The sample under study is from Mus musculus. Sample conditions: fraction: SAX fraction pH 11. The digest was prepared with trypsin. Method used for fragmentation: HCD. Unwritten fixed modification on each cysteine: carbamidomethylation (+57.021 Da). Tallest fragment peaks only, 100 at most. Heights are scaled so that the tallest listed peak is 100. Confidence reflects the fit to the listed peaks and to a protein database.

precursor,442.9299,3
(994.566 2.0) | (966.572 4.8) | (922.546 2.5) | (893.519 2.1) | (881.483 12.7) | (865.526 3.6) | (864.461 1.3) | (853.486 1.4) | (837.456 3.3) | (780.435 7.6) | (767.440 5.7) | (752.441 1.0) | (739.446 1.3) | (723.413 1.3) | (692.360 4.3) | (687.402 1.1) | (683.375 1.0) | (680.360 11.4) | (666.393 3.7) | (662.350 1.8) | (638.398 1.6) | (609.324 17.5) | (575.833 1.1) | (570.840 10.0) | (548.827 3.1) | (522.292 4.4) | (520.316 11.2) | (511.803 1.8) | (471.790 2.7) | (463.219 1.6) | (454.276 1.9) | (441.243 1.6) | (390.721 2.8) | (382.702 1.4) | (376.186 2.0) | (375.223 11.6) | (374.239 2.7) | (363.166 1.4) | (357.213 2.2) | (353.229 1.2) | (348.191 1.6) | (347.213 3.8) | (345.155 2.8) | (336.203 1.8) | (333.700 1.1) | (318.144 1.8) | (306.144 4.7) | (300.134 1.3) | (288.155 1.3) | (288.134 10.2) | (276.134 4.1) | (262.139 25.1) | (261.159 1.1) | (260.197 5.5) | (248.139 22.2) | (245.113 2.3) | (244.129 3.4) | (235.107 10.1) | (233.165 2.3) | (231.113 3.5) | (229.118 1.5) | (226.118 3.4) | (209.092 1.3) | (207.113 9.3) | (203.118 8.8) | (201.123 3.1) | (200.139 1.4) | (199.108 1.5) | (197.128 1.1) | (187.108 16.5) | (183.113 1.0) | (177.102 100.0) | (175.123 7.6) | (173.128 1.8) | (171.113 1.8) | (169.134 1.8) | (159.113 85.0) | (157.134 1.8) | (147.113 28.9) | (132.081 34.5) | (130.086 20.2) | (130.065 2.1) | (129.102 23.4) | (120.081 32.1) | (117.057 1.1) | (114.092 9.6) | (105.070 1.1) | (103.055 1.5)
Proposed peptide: SVTPVRIAENLK
Confidence: very strong
Other possibilities: none
Modifications: none | Formula: C58H103N17O18 | Theoretical neutral mass: 1325.7667 Da | Precursor mass error: +0.9 ppm | Share of listed intensity explained: 33% | Bonds covered: 7 of 11 | Residues the ladder does not order: S1-V2, V5-R6, I7-E9
Interpreted peaks:
147.113 → y1
260.197 → y2
374.239 → y3
687.402 → y6
471.790 → y8++
520.316 → y9++
347.213 → y9+++
570.840 → y10++
187.108 → b2
288.155 → b3
129.102 → y1-H2O
130.086 → y1-NH3
357.213 → y3-NH3
511.803 → y9-NH3++
159.113 → a2
353.229 → internal PVR
454.276 → internal TPVR
666.393 → internal PVRIAE